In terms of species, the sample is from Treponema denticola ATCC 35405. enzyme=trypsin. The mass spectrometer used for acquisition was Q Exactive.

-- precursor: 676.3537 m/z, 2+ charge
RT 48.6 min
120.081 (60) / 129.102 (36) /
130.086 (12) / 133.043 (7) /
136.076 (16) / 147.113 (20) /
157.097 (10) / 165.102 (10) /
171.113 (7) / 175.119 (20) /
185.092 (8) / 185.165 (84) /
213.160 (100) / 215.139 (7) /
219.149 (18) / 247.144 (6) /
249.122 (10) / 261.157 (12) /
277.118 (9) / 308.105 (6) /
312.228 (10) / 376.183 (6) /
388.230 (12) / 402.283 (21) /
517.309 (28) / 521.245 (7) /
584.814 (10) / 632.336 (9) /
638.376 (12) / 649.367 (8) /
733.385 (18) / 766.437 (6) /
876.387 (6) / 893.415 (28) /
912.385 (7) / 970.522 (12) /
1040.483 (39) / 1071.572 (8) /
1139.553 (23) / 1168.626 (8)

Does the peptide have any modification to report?
Yes, carbamidomethylation on C5.

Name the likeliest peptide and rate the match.
VLVFC[Carbamidomethyl]TDDRVK
Posterior probability: 99%

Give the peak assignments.
120.081 → immonium F
129.102 → y1-18
130.086 → y1-17
133.043 → immonium C(cam)
147.113 → y1
185.165 → a2
213.160 → b2
219.149 → internal VF-28
247.144 → internal VF
308.105 → internal FC[Carbamidomethyl]
312.228 → b3
402.283 → y3
517.309 → y4
632.336 → y5
733.385 → y6
876.387 → y7-17
893.415 → y7
1040.483 → y8
1139.553 → y9